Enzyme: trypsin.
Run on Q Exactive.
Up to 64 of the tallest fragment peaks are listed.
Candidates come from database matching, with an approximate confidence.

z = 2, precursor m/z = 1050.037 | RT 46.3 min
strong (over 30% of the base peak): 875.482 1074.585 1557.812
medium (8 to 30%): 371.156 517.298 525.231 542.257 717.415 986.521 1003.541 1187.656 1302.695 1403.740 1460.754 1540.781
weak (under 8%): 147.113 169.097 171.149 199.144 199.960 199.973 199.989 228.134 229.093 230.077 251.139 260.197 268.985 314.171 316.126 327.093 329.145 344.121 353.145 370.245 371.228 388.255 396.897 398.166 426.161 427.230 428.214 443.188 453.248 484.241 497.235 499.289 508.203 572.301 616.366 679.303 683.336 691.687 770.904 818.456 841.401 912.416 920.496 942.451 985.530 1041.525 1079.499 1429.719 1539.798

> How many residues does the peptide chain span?
20 residues in total.

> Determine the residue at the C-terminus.
Lysine (K).

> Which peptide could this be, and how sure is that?
VVDNNPGTDLAQGTTVEQLK, near certain

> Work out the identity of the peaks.
y1	147.113
y2	260.197
y3	388.255
y4	517.298
y5	616.366
y6	717.415
y7	818.456
y8	875.482
y9	1003.541
y10	1074.585
y11	1187.656
y12	1302.695
y13	1403.740
y14	1460.754
y15	1557.812
b2	199.144
b3	314.171
b4	428.214
b5	542.257
y3-18	370.245
y3-17	371.228
y4-18	499.289
y9-18	985.530
y9-17	986.521
y15-18	1539.798
y15-17	1540.781
y18-17^2+	942.451
b5-17	525.231
b7-17	679.303
b11-17	1079.499
a2	171.149
precursor-17^2+	1041.525
int. NN	229.093
int. DN	230.077
int. VDN	329.145
int. DNN	344.121
int. PGTD	371.156
int. VDNN	443.188
int. PGTDL	484.241

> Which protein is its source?
Factor H binding protein B domain-containing protein (FUT82_07525, A0AAE6M6S1, Treponema phagedenis), residues 311 to 330.

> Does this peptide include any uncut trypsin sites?
None were missed.